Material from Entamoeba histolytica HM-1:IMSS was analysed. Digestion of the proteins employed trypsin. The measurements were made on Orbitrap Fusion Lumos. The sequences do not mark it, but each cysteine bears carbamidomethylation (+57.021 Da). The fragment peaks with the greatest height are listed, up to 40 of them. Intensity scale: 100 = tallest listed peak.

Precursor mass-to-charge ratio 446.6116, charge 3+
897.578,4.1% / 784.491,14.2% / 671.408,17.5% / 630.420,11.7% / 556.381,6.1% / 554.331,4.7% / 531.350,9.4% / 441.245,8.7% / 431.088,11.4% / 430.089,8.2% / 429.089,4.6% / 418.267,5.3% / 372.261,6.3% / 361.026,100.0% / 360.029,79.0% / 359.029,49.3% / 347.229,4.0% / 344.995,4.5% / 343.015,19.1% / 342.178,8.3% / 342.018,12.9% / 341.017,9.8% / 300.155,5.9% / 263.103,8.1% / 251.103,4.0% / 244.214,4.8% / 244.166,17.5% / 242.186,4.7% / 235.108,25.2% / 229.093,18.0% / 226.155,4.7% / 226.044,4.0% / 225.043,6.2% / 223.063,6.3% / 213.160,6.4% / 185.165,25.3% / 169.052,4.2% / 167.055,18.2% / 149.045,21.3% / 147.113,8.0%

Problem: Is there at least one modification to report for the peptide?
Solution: Nope.

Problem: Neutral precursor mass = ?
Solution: The calculation (m/z − 1.00728) × 3 returns 1336.813 Da.

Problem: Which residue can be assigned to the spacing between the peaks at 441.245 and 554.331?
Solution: The distance between the peaks is 113.086, which fits the residue mass of leucine or isoleucine (L/I), 113.084.

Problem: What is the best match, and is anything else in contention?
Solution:
* IVNNLLDALKPK (confidence 99%)

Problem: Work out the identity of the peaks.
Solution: 147.113 y1 +K; 244.166 y2 +P; 372.261 y3 +K; 556.381 y5 +AL; 671.408 y6 +D; 784.491 y7 +L; 897.578 y8 +L; 213.160 b2 +IV; 441.245 b4 +NN; 554.331 b5 +L; 226.155 y2-H2O; 185.165 a2; 300.155 int(LDA); 342.178 int(NNL)

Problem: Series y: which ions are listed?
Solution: y1, y2, y3, y5, y6, y7 and y8.

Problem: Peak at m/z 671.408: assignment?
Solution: m/z 671.408, ion y6, the last 6 residues (DALKPK), charge 1+.

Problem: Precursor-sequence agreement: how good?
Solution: By calculation the m/z is 446.6099, which means an error of +3.8 ppm.